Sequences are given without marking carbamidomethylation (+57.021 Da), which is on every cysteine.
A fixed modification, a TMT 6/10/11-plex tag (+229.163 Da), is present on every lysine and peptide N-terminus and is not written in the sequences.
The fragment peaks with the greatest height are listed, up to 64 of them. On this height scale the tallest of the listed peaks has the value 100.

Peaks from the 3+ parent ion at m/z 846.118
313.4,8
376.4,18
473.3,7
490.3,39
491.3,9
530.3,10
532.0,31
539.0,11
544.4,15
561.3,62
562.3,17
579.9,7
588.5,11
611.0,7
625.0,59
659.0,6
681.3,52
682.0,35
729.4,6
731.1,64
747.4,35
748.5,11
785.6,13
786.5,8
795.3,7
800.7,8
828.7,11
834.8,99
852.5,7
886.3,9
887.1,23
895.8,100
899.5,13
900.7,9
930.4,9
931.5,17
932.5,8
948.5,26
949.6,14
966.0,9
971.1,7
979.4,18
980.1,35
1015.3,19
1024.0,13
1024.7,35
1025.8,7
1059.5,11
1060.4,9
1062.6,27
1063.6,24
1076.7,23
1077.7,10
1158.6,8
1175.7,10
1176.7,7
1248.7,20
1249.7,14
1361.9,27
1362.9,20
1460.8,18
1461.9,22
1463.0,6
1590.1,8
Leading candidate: GVENGVNYWIVQNSWANK (very strong, 99%)
Molecular formula: C110[13C]8H176N28[15N]2O32
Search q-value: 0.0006
From protein: Gut-specific cysteine proteinase (PAPYR_6315, A0ABQ8UFJ1)
Residues: 245-262
Protein's organism: Paratrimastix pyriformis
Order not fixed by the main ion series: G1-V6
Peak assignments: [(376.4, "y1"), (490.3, "y2"), (561.3, "y3"), (747.4, "y4"), (834.8, "y5"), (948.5, "y6"), (1076.7, "y7"), (539.0, "y7^2+"), (1175.7, "y8"), (588.5, "y8^2+"), (785.6, "b6"), (899.5, "b7"), (1062.6, "b8"), (532.0, "b8^2+"), (1248.7, "b9"), (625.0, "b9^2+"), (1361.9, "b10"), (681.3, "b10^2+"), (1460.8, "b11"), (731.1, "b11^2+"), (795.3, "b12^2+"), (895.8, "b14^2+"), (1024.0, "b16^2+"), (473.3, "y2-NH3"), (544.4, "y3-NH3"), (931.5, "y6-NH3"), (1158.6, "y8-NH3"), (1015.3, "b16-H2O^2+"), (491.3, "y2 M+1"), (562.3, "y3 M+1"), (748.5, "y4 M+1"), (786.5, "b6 M+1"), (932.5, "y6-NH3 M+1"), (949.6, "y6 M+1"), (1077.7, "y7 M+1"), (1176.7, "y8 M+1"), (1249.7, "b9 M+1"), (1362.9, "b10 M+1")]

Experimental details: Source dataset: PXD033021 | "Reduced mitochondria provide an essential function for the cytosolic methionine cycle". Sample species: Paratrimastix pyriformis. The peptides result from digestion with trypsin. Fragmentation was carried out by CID, with Orbitrap Fusion as the instrument. Fragments were measured at unit resolution, so match them within 0.5 m/z.